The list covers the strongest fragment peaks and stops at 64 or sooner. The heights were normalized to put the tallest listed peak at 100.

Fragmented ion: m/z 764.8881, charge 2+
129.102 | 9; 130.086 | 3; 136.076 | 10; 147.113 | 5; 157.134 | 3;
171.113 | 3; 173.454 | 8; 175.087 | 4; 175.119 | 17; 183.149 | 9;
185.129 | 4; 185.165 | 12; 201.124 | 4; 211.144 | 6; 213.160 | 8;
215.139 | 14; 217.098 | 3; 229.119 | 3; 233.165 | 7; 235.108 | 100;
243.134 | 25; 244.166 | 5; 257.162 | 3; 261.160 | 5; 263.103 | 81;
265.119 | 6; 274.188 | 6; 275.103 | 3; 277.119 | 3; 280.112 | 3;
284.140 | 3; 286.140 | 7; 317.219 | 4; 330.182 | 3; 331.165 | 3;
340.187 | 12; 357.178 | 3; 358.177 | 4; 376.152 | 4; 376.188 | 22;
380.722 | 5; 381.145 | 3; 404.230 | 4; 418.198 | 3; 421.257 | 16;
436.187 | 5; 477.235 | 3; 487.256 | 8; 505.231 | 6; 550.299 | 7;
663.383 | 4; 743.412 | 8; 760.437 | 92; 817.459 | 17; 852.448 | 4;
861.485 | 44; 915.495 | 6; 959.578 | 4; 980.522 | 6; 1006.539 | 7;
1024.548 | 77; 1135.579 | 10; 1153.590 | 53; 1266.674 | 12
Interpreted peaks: 136.08 is immonium Y, 175.12 is y1, 183.15 is internal PL-CO, 211.14 is internal PL, 215.14 is internal LE-CO, 233.17 is internal FL-CO, 235.11 is a2, 243.13 is internal LE, 257.16 is y2-NH3, 261.16 is internal FL, 263.10 is b2, 265.12 is internal YT, 274.19 is y2, 277.12 is internal EF, 340.19 is internal PLE, 358.18 is b3-H2O, 376.19 is b3, 380.72 is y6²⁺, 404.23 is y3-NH3, 421.26 is y3, 477.24 is a4, 487.26 is internal PLEF, 505.23 is b4, 550.30 is y4, 663.38 is y5, 743.41 is y6-NH3, 760.44 is y6, 861.49 is y7, 1006.54 is y8-H2O, 1024.55 is y8, 1135.58 is y9-H2O, 1153.59 is y9, 1266.67 is y10
First choice: DFLEYTPLEFVR
Match confidence: 99%
Modifications: none | Molecular formula: C73H105N15O21 | Mass error: +0.5 ppm | Share of listed intensity explained: 82% | Backbone bonds with an ion: 10 of 11 | Source protein: Riboflavin biosynthesis protein (ribF, D5RBN4) | Protein positions: 97-108 | Species: Fusobacterium nucleatum | Measured neutral mass: 1527.762 Da

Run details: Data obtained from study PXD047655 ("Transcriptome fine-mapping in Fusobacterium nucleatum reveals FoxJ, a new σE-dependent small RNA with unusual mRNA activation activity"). Sample: Fusobacterium nucleatum subsp. nucleatum ATCC 23726. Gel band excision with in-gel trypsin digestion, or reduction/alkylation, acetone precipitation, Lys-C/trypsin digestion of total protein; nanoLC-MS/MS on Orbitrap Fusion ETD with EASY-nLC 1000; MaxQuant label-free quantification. Sample details: strain: ATCC 23726; material: cells; genome: NZ_CP028109.1. Cleavage enzyme: trypsin. The fragmentation method was HCD, and the measurements were made on Orbitrap Fusion.